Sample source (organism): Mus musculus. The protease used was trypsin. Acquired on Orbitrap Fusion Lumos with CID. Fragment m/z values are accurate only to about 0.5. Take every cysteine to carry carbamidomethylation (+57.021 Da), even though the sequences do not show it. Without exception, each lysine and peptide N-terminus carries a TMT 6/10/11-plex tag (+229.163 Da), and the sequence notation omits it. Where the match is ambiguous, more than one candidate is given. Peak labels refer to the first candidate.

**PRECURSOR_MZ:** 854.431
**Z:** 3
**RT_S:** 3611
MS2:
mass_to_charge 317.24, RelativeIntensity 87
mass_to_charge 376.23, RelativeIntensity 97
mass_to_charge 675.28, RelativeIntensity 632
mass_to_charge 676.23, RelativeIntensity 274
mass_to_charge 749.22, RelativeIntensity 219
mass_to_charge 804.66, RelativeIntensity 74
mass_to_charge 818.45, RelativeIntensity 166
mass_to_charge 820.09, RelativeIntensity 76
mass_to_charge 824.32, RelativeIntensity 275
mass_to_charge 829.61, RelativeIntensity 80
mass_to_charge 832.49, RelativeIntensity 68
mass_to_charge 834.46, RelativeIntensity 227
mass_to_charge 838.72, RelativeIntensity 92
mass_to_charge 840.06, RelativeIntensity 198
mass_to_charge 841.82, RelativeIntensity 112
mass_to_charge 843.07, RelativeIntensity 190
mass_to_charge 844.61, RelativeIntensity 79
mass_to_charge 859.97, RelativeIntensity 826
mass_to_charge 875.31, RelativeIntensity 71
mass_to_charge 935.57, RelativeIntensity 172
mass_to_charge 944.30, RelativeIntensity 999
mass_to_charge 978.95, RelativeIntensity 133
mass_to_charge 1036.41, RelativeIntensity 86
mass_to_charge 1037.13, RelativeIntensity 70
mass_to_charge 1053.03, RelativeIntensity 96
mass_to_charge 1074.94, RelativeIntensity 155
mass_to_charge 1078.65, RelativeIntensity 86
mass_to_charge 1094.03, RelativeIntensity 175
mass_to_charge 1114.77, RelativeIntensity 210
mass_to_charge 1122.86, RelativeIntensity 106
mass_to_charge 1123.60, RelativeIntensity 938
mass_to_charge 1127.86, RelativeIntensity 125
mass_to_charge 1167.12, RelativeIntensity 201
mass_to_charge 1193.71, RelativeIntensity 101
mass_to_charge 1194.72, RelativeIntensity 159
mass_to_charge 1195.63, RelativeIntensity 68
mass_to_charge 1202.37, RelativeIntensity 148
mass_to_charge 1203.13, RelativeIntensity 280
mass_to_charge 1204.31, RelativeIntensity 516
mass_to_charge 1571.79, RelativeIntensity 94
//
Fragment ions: b(17)++ (944.30) | y(6) (675.28) | b(6) (824.32) | y(6) isotope (676.23) | b(14)++ (818.45) | y(21)++ (1074.94) | y(22)++ (1122.86) | b(1) (317.24) | b(20)++ (1078.65) | y(16)++ (820.09) | b(16)++ (875.31)
Candidate: SPPTVLVICGPGNNGGDGLVCAR with a sodium ion in place of a proton (+21.982 Da); the site is not settled, possible
Precursor neutral mass: 2560.271 Da